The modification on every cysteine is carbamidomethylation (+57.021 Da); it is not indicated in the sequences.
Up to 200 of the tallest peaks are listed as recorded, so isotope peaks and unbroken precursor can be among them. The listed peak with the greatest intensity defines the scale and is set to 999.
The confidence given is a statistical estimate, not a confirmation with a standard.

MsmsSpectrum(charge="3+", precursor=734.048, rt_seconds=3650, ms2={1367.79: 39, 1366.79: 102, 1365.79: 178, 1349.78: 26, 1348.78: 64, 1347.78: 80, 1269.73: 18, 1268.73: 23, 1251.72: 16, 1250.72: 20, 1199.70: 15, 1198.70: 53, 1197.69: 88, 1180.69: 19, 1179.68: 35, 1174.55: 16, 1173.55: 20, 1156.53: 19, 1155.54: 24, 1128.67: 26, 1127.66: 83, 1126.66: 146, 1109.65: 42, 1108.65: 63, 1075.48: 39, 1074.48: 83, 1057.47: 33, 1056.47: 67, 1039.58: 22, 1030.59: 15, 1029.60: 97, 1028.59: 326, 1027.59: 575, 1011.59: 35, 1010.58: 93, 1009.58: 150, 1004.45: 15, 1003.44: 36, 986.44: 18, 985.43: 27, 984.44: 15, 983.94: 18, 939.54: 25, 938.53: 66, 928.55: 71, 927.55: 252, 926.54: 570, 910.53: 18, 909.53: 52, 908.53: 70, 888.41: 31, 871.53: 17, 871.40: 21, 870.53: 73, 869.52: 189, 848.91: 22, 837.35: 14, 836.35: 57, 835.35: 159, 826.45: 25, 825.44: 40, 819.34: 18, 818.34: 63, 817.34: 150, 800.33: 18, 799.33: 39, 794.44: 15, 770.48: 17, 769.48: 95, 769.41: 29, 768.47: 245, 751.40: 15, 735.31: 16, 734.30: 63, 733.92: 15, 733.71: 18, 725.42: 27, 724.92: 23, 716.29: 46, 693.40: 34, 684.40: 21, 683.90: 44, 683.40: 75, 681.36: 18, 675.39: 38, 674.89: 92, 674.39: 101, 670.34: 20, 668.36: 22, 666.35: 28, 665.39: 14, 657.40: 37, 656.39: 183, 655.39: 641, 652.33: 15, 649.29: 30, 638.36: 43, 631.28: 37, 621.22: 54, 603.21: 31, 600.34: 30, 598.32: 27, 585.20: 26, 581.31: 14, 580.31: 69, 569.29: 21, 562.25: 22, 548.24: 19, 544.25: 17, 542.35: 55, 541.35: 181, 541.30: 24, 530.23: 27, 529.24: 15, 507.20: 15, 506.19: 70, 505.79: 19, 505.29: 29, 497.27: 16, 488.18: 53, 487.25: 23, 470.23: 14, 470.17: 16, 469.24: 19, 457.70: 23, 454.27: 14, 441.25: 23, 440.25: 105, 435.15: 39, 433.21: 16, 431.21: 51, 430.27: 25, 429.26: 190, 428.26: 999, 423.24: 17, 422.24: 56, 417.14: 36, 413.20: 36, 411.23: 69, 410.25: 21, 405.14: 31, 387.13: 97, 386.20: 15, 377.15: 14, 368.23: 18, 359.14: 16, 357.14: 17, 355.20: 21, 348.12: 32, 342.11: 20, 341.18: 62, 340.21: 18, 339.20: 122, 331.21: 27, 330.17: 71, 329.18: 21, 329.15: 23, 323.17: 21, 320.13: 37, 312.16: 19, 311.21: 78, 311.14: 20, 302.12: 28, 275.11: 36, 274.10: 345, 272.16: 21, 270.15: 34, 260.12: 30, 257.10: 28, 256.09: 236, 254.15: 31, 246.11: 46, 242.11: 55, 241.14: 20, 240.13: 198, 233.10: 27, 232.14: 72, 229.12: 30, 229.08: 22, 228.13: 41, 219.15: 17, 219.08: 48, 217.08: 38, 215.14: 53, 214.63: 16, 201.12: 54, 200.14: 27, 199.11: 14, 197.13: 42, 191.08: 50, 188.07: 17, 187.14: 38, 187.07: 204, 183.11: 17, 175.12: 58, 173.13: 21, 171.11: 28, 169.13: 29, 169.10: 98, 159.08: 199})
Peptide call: DASMTDLTPAAVTGTLNIPVGR (high, 99%)
PTMs: none; Explained intensity: 87%; Order not shown by the fragments: D1-A2, L7-T8
Peak annotations: y1 (175.12), y2 (232.14), y3 (331.21), y4 (428.26), y4^2+ (214.63), y5 (541.35), y6 (655.39), y7 (768.47), y8 (869.52), y9 (926.54), y10 (1027.59), y11 (1126.66), y12 (1197.69), y13 (1268.73), y14 (1365.79), y14^2+ (683.40), b2 (187.07), b3 (274.10), b4 (405.14), b5 (506.19), b6 (621.22), b8 (835.35), b10 (1003.44), b11 (1074.48), b12 (1173.55), y4-H2O (410.25), y4-NH3 (411.23), y6-NH3 (638.36), y9-H2O (908.53), y10-H2O (1009.58), y10-H2O^2+ (505.29), y11-H2O (1108.65), y12-H2O (1179.68), y13-H2O (1250.72), y14-H2O (1347.78), y14-H2O^2+ (674.39), y15-H2O^2+ (724.92), b3-H2O (256.09), b4-H2O (387.13), b5-H2O (488.18), b6-H2O (603.21), b7-H2O (716.29), b8-H2O (817.34), b10-H2O (985.43), b11-H2O (1056.47), b12-H2O (1155.54), a2 (159.08), a3 (246.11), a4 (377.15), internal-PA (169.10), internal-PV-CO (169.13), internal-AV (171.11), internal-VT-CO (173.13), internal-VT-H2O (183.11), internal-LT-CO (187.14), internal-SM-CO (191.08), internal-PV (197.13), internal-TP (199.11), internal-LN-CO (200.14), internal-VT (201.12), internal-LT (215.14), internal-TD (217.08), internal-SM (219.08), internal-LN (228.13), internal-DL (229.12), internal-MT (233.10), internal-PAA (240.13), internal-TGT-H2O (242.11), internal-PVG (254.15), internal-TGT (260.12), internal-TPA (270.15), internal-AVT (272.16), internal-SMT-H2O (302.12), internal-TDL-H2O (312.16), internal-SMT (320.13), internal-TLN (329.18), internal-TDL (330.17), internal-PAAV (339.20), internal-TPAA (341.18), internal-MTD (348.12), internal-GTLN (386.20), internal-TDLT (431.21), internal-SMTD (435.15), internal-PAAVT (440.25), internal-PAAVTG (497.27), b2 isotope (188.07), internal-PAA isotope (241.14), b3-H2O isotope (257.10), b3 isotope (275.11), internal-PAAV isotope (340.21), y4 isotope (429.26), y4 2nd isotope (430.27), internal-PAAVT isotope (441.25), y10-H2O^2+ isotope (505.79), b5 isotope (507.20), y5 isotope (542.35), y6 isotope (656.39), y6 2nd isotope (657.40), y14-H2O^2+ isotope (674.89), y14-H2O^2+ 2nd isotope (675.39), y14^2+ isotope (683.90), y14^2+ 2nd isotope (684.40), y15-H2O^2+ isotope (725.42), y7 isotope (769.48), y7 2nd isotope (770.48), b8-H2O isotope (818.34), b8-H2O 2nd isotope (819.34), b8 isotope (836.35), b8 2nd isotope (837.35), y8 isotope (870.53), y9-H2O isotope (909.53), y9 isotope (927.55), y9 2nd isotope (928.55), b10-H2O isotope (986.44), b10 isotope (1004.45), y10-H2O isotope (1010.58), y10-H2O 2nd isotope (1011.59), y10 isotope (1028.59), y10 2nd isotope (1029.60), y10 3rd isotope (1030.59), b11-H2O isotope (1057.47), b11 isotope (1075.48), y11-H2O isotope (1109.65), y11 isotope (1127.66), y11 2nd isotope (1128.67), b12-H2O isotope (1156.53), b12 isotope (1174.55), y12-H2O isotope (1180.69), y12 isotope (1198.70), y12 2nd isotope (1199.70), y13-H2O isotope (1251.72), y13 isotope (1269.73), y14-H2O isotope (1348.78), y14-H2O 2nd isotope (1349.78), y14 isotope (1366.79), y14 2nd isotope (1367.79)

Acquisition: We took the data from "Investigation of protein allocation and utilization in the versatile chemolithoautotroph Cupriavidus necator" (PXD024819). The biological source of the sample is Cupriavidus necator H16. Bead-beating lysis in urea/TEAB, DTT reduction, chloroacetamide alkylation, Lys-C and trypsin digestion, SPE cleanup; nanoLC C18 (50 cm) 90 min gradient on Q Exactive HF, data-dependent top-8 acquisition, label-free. Conditions of this sample: strain: H16 (DSM 428); genome: GCA_000009285.2; material: whole cells; setting: chemostat steady state; medium: minimal medium, ammonium limitation (fructose carbon source); dilution rate: 0.20 per hour. The digestion used trypsin. Run on Q Exactive HF, fragmented with HCD.